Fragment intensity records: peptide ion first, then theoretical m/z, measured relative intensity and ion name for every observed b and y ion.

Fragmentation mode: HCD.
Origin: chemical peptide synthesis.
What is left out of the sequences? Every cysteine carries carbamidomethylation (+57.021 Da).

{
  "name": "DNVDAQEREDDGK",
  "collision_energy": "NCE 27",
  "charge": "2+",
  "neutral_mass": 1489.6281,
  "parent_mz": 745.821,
  "ms2": [[204.13, 100.0, "y2"], [230.08, 57.1, "b2"], [319.16, 42.8, "y3"], [444.17, 14.3, "b4"], [524.24, 57.1, "y9++"], [581.75, 28.6, "y10++"], [631.29, 28.6, "y11++"], [688.31, 100.0, "y12++"], [719.33, 14.3, "y6"], [848.37, 14.3, "y7"], [1047.47, 28.6, "y9"], [1162.50, 42.8, "y10"], [1172.48, 42.8, "b10"], [1287.51, 71.4, "b11"]]
}

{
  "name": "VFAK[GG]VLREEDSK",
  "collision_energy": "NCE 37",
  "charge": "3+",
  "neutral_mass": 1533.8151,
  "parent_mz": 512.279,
  "ms2": [[147.11, 29.0, "y1"], [234.14, 100.0, "y2"], [247.14, 19.0, "b2"], [318.18, 1.0, "b3"], [349.17, 10.0, "y3"], [382.18, 1.0, "y6++"], [438.72, 2.0, "y7++"], [478.21, 4.0, "y4"], [488.26, 5.0, "y8++"], [560.32, 3.0, "b4"], [607.26, 4.0, "y5"], [609.33, 20.0, "y9++"], [644.85, 45.0, "y10++"], [718.38, 24.0, "y11++"], [763.36, 12.0, "y6"], [876.44, 22.0, "y7"], [975.51, 32.0, "y8"], [1217.65, 6.0, "y9"], [1288.69, 1.0, "y10"]]
}

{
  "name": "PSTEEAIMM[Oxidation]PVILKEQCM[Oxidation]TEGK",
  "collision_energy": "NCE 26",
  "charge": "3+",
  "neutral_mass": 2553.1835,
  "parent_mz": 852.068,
  "ms2": [[147.11, 22.2, "y1"], [185.09, 44.4, "b2"], [204.13, 22.2, "y2"], [415.18, 33.3, "b4"], [544.22, 33.3, "b5"], [615.26, 55.6, "b6"], [728.35, 33.3, "b7"], [774.89, 66.7, "y13++"], [843.43, 66.7, "b15++"], [848.41, 55.6, "y14++"], [869.35, 22.2, "y7"], [913.93, 100.0, "y15++"], [970.47, 55.6, "y16++"], [998.39, 33.3, "y8"], [1005.99, 88.9, "y17++"], [1070.51, 88.9, "y18++"], [1126.49, 22.2, "y9"], [1135.03, 55.6, "y19++"], [1185.56, 44.4, "y20++"], [1229.07, 44.4, "y21++"], [1239.57, 33.3, "y10"], [1352.65, 22.2, "y11"], [1548.78, 22.2, "y13"]]
}

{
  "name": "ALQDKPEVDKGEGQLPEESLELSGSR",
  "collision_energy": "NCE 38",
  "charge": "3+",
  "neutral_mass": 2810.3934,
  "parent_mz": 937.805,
  "ms2": [[175.12, 12.0, "y1"], [185.13, 21.0, "b2"], [262.15, 2.0, "y2"], [313.19, 10.0, "b3"], [319.17, 8.0, "y3"], [406.20, 15.0, "y4"], [428.21, 10.0, "b4"], [519.29, 30.0, "y5"], [602.30, 3.0, "y11++"], [648.33, 15.0, "y6"], [761.42, 10.0, "y7"], [782.40, 4.0, "b7"], [848.45, 30.0, "y8"], [881.47, 3.0, "b8"], [908.46, 1.0, "y17++"], [977.49, 25.0, "y9"], [996.50, 5.0, "b9"], [1106.53, 15.0, "y10"], [1181.62, 2.0, "b11"], [1203.59, 100.0, "y11"], [1316.67, 10.0, "y12"], [1501.75, 6.0, "y14"], [1630.79, 2.0, "y15"], [1687.81, 5.0, "y16"]]
}

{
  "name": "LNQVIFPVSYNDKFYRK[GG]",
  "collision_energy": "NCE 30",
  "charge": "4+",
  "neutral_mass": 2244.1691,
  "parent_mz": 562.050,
  "ms2": [[228.13, 10.0, "b2"], [243.13, 2.0, "y4+++"], [261.16, 8.0, "y1"], [356.19, 19.0, "b3"], [417.26, 6.0, "y2"], [455.26, 33.0, "b4"], [485.76, 2.0, "y6++"], [510.93, 32.0, "y11+++"], [542.78, 6.0, "y7++"], [559.95, 4.0, "y12+++"], [568.35, 21.0, "b5"], [580.32, 11.0, "y3"], [624.31, 9.0, "y8++"], [667.83, 75.0, "y9++"], [711.37, 2.0, "y16+++"], [715.41, 12.0, "b6"], [717.36, 31.0, "y10++"], [727.39, 15.0, "y4"], [765.89, 100.0, "y11++"], [839.42, 12.0, "y12++"], [855.48, 6.0, "y5"], [970.51, 4.0, "y6"], [1084.55, 7.0, "y7"], [1247.62, 1.0, "y8"], [1334.65, 4.0, "y9"]]
}

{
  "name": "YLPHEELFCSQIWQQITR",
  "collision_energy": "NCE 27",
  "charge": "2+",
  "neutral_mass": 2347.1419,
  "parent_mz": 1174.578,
  "ms2": [[175.12, 1.2, "y1"], [276.17, 2.5, "y2"], [277.15, 1.2, "b2"], [389.25, 2.5, "y3"], [511.27, 2.5, "b4"], [517.31, 3.8, "y4"], [640.31, 2.5, "b5"], [645.37, 3.8, "y5"], [769.35, 3.8, "b6"], [831.45, 7.5, "y6"], [882.44, 3.8, "b7"], [944.53, 3.8, "y7"], [987.98, 3.8, "y15++"], [1029.50, 2.5, "b8"], [1036.50, 100.0, "y16++"], [1037.00, 27.5, "b16++"], [1072.59, 2.5, "y8"], [1093.05, 2.5, "y17++"], [1159.62, 5.0, "y9"], [1189.53, 1.2, "b9"], [1319.65, 8.8, "y10"], [1404.63, 1.2, "b11"], [1466.72, 7.5, "y11"], [1517.71, 2.5, "b12"], [1579.80, 5.0, "y12"], [1708.85, 5.0, "y13"], [1837.89, 5.0, "y14"]]
}

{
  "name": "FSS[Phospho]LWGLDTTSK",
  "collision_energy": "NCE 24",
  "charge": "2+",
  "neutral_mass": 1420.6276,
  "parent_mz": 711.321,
  "ms2": [[147.11, 4.0, "y1"], [234.14, 5.0, "y2"], [235.11, 13.0, "b2"], [335.19, 4.0, "y3"], [402.11, 9.0, "b3"], [436.24, 10.0, "y4"], [454.23, 8.0, "y8++"], [515.19, 2.0, "b4"], [551.27, 22.0, "y5"], [594.27, 1.0, "y10++"], [637.79, 3.0, "y11++"], [664.35, 12.0, "y6"], [701.27, 9.0, "b5"], [721.37, 100.0, "y7"], [758.29, 3.0, "b6"], [907.45, 73.0, "y8"], [986.40, 2.0, "b8"], [1020.54, 11.0, "y9"], [1187.53, 13.0, "y10"], [1274.57, 3.0, "y11"], [1275.53, 1.0, "b11"]]
}

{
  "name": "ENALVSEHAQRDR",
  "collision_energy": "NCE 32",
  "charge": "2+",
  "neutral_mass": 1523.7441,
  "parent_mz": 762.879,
  "ms2": [[175.12, 100.0, "y1"], [244.09, 15.0, "b2"], [290.15, 17.0, "y2"], [315.13, 46.0, "b3"], [391.70, 17.0, "y6++"], [428.21, 18.0, "b4"], [499.74, 5.0, "y8++"], [527.28, 6.0, "b5"], [549.28, 5.0, "y9++"], [641.34, 7.0, "y11++"], [698.36, 51.0, "y12++"], [782.40, 18.0, "y6"], [998.48, 7.0, "y8"], [1350.64, 60.0, "b12"]]
}

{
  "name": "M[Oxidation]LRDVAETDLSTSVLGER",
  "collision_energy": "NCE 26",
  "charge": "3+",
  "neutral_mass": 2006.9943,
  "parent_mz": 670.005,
  "ms2": [[175.12, 6.0, "y1"], [261.13, 1.0, "b2"], [304.16, 5.0, "y2"], [351.68, 5.0, "b6++"], [361.18, 57.0, "y3"], [381.21, 3.0, "y7++"], [416.21, 28.0, "b7++"], [424.73, 2.0, "y8++"], [466.73, 14.0, "b8++"], [474.27, 51.0, "y4"], [481.27, 2.0, "y9++"], [524.24, 99.0, "b9++"], [532.25, 2.0, "b4"], [573.34, 33.0, "y5"], [580.78, 26.0, "b10++"], [624.30, 30.0, "b11++"], [631.32, 12.0, "b5"], [660.37, 58.0, "y6"], [702.36, 23.0, "b6"], [718.34, 1.0, "b13++"], [761.42, 66.0, "y7"], [767.87, 1.0, "b14++"], [831.40, 37.0, "b7"], [848.45, 100.0, "y8"], [932.45, 11.0, "b8"], [961.53, 18.0, "y9"], [1047.48, 74.0, "b9"], [1076.56, 8.0, "y10"], [1160.56, 15.0, "b10"], [1177.61, 4.0, "y11"], [1247.59, 5.0, "b11"]]
}

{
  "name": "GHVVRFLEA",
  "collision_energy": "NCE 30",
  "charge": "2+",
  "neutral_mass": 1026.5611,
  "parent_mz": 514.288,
  "ms2": [[195.09, 100.0, "b2"], [219.10, 2.0, "y2"], [275.17, 4.0, "b5++"], [294.16, 30.0, "b3"], [348.70, 12.0, "b6++"], [393.22, 3.0, "b4"], [405.24, 18.0, "b7++"], [469.76, 37.0, "b8++"], [485.78, 17.0, "y8++"], [549.33, 4.0, "b5"], [635.35, 12.0, "y5"], [696.39, 6.0, "b6"], [734.42, 54.0, "y6"], [809.48, 12.0, "b7"], [833.49, 92.0, "y7"], [938.52, 5.0, "b8"]]
}

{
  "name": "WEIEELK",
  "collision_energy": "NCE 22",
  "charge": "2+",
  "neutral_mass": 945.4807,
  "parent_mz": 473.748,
  "ms2": [[147.11, 9.0, "y1"], [260.20, 24.0, "y2"], [316.13, 47.0, "b2"], [389.24, 5.0, "y3"], [429.21, 5.0, "b3"], [518.28, 18.0, "y4"], [558.26, 2.0, "b4"], [631.37, 100.0, "y5"], [687.30, 5.0, "b5"], [760.41, 51.0, "y6"], [800.38, 1.0, "b6"]]
}

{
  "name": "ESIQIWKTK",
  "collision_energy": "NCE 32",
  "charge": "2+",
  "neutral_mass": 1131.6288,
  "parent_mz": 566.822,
  "ms2": [[147.11, 51.2, "y1"], [217.08, 39.0, "b2"], [248.16, 46.3, "y2"], [330.17, 7.3, "b3"], [376.26, 43.9, "y3"], [402.24, 14.6, "y6++"], [458.22, 17.1, "b4"], [458.78, 34.2, "y7++"], [502.30, 21.9, "y8++"], [562.33, 100.0, "y4"], [571.31, 7.3, "b5"], [675.42, 95.1, "y5"], [803.48, 80.5, "y6"], [885.48, 4.9, "b7"], [916.56, 26.8, "y7"], [986.53, 7.3, "b8"], [1003.59, 7.3, "y8"]]
}

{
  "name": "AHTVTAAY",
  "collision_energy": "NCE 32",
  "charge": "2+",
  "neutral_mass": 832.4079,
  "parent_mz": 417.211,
  "ms2": [[182.08, 100.0, "y1"], [209.10, 19.0, "b2"], [253.12, 12.0, "y2"], [310.15, 15.0, "b3"], [409.22, 5.0, "b4"], [510.27, 6.0, "b5"], [581.30, 17.0, "b6"], [652.34, 9.0, "b7"]]
}

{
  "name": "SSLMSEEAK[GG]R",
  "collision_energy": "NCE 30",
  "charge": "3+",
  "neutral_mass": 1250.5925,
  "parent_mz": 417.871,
  "ms2": [[175.07, 30.0, "b2"], [175.12, 21.0, "y1"], [288.16, 12.0, "b3"], [373.69, 3.0, "y5++"], [417.21, 6.0, "y6++"], [417.26, 19.0, "y2"], [482.73, 14.0, "y7++"], [488.29, 41.0, "y3"], [617.34, 53.0, "y4"], [746.38, 31.0, "y5"], [833.41, 100.0, "y6"], [964.45, 16.0, "y7"]]
}